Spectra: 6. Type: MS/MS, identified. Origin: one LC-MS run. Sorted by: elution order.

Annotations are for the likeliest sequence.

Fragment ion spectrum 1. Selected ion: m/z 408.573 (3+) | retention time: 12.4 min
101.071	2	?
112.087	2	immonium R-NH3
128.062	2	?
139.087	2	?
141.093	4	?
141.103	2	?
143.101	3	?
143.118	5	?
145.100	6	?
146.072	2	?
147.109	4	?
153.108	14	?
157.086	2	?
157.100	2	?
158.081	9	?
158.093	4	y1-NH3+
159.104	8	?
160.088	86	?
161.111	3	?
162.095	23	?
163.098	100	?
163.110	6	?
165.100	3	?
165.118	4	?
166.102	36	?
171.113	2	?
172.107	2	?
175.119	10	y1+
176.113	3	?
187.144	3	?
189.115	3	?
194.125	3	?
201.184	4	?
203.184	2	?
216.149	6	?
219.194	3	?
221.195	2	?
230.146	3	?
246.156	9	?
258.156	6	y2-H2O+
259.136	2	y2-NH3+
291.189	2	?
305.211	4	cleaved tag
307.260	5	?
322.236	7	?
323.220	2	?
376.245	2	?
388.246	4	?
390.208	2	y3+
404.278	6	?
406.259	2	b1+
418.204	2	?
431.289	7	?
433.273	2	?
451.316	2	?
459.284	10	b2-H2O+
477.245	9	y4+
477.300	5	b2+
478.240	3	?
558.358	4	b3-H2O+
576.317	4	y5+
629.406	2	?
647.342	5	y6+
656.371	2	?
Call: [+304.2054]-TAVAVSNTR via the M+1 peak
Estimated probability: 0.90
Alternatives: none
Calculated monoisotopic mass: 1221.6984 Da | Source protein: Urease subunit alpha (ureC, B0JKA1)

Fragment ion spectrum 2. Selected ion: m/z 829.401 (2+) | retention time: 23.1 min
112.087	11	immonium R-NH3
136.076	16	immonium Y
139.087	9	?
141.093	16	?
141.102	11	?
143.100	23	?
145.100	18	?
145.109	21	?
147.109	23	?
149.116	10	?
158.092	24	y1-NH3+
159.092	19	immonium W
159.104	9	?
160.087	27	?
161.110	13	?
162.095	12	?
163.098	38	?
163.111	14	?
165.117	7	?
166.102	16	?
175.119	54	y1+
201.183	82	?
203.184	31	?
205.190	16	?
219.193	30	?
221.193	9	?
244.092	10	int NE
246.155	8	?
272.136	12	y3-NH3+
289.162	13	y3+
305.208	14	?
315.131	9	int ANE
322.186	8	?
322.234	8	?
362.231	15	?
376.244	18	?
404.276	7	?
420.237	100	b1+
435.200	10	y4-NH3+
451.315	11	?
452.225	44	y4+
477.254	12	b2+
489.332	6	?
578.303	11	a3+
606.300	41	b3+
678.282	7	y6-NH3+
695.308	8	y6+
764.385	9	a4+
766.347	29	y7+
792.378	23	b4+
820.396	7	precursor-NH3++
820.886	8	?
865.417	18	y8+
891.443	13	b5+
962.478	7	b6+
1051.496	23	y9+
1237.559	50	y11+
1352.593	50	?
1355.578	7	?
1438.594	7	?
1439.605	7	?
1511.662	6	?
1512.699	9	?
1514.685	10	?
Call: [+304.2054]-DGEWVANEYGGR via the M+1 peak
Estimated probability: 0.99
Alternatives: none
Calculated monoisotopic mass: 1655.7847 Da | Source protein: 1,4-alpha-glucan branching enzyme GlgB (glgB, B0JGF9)

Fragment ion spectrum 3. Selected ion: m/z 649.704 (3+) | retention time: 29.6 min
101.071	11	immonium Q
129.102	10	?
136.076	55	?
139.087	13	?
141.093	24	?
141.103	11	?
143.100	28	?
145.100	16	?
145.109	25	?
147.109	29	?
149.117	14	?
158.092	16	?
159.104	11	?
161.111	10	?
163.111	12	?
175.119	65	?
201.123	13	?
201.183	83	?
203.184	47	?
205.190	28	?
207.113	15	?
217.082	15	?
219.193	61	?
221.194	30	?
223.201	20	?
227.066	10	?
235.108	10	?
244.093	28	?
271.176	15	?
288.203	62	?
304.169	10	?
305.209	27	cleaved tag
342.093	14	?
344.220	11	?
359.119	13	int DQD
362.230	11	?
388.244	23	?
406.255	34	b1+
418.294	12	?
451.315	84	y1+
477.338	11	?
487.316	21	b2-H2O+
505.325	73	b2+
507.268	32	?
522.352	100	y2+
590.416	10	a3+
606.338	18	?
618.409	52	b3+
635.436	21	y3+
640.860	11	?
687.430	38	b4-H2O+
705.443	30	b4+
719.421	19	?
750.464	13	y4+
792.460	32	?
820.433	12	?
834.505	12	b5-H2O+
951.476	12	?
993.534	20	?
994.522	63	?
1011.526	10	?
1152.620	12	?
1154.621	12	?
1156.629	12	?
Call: [+304.2054]-TVISFTDQDIAK[+304.2054] via the M+1 peak
Estimated probability: 0.98
Alternatives: none
Calculated monoisotopic mass: 1945.0982 Da | Source protein: DUF2555 domain-containing protein (MAE_27520, B0JJD2)

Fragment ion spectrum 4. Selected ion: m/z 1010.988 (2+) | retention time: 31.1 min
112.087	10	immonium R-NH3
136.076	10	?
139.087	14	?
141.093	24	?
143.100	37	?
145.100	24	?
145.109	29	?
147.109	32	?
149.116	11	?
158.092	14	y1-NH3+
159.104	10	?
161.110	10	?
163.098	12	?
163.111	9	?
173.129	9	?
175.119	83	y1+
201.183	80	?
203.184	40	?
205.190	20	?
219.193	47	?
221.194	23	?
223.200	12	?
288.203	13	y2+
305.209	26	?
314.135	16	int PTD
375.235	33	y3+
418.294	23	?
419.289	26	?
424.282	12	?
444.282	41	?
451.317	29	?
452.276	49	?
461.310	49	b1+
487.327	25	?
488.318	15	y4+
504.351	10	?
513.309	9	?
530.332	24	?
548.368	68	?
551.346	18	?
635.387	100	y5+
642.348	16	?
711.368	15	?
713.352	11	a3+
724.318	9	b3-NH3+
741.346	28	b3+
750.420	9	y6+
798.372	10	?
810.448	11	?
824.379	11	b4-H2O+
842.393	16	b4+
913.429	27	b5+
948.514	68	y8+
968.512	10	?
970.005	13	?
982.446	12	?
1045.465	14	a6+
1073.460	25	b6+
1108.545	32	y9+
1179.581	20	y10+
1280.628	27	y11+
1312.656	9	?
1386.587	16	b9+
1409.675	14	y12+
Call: [+304.2054]-RC[+47.9847]ETAC[+57.0215]PTDFLSIR
Estimated probability: 0.90
Alternatives: none
Calculated monoisotopic mass: 2019.9661 Da | Source protein: Photosystem I iron-sulfur center (psaC, B0JJ37)

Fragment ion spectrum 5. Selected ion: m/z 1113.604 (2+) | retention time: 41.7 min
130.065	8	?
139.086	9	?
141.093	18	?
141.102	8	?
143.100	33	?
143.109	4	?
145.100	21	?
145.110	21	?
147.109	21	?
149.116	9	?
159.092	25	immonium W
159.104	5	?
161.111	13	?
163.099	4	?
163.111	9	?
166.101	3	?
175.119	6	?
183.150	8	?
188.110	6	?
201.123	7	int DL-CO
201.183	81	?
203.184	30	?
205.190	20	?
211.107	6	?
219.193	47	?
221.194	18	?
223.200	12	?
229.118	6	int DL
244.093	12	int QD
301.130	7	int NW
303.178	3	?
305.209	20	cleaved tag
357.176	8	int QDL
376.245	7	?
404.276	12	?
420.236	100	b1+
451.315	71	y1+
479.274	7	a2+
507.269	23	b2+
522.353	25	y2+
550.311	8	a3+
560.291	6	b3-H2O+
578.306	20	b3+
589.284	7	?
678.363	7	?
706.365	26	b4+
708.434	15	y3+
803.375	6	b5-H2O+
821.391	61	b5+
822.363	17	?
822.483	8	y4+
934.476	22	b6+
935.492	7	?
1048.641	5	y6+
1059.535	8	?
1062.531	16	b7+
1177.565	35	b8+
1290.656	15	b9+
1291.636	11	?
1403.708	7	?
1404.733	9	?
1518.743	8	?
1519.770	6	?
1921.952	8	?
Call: [+304.2054]-DSAQDLQDLINWAK[+304.2054] via the M+1 peak
Estimated probability: 0.99
Alternatives: none
Calculated monoisotopic mass: 2224.1949 Da | Source protein: L-glutamate gamma-semialdehyde dehydrogenase (putA, B0JY14)

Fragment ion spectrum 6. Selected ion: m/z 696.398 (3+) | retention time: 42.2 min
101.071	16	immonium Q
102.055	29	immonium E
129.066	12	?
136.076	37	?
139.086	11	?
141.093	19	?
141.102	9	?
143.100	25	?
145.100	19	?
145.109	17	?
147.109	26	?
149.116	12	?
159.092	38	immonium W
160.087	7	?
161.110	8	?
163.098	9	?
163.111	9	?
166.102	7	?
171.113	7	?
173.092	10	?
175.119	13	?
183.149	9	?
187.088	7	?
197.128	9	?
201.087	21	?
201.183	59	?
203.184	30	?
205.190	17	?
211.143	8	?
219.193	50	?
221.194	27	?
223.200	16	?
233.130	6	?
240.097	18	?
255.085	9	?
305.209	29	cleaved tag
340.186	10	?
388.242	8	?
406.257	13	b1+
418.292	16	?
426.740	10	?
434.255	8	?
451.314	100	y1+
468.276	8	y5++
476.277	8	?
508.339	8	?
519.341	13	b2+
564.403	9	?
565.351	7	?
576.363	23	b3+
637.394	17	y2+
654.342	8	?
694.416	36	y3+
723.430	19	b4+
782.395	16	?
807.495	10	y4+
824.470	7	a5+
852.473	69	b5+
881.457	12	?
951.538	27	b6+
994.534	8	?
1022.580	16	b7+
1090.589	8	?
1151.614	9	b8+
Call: [+304.2054]-TLGFEVAEQLGWK[+304.2054] via the M+1 peak
Estimated probability: 0.99
Alternatives: none
Calculated monoisotopic mass: 2085.1720 Da | Source protein: Threonine synthase (MAE_17060, B0JVJ4)

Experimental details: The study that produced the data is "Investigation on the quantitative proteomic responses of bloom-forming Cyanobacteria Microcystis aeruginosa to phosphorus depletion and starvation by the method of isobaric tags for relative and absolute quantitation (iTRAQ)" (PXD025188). Sample species: Microcystis aeruginosa. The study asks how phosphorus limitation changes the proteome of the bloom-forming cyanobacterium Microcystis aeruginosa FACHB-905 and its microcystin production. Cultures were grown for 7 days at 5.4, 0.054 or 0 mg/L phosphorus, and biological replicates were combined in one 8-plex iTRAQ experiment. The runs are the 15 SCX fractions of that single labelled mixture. Sample conditions: strain: FACHB-905; material: cells; medium: BG-11 with varied phosphorus; time: 7 days; mixed conditions: phosphorus 5.4 mg/L (2 replicates), 0.054 mg/L (3 replicates), 0 mg/L (3 replicates); fraction: SCX fraction 5. The digestion used trypsin. Acquired on Q Exactive HF with HCD.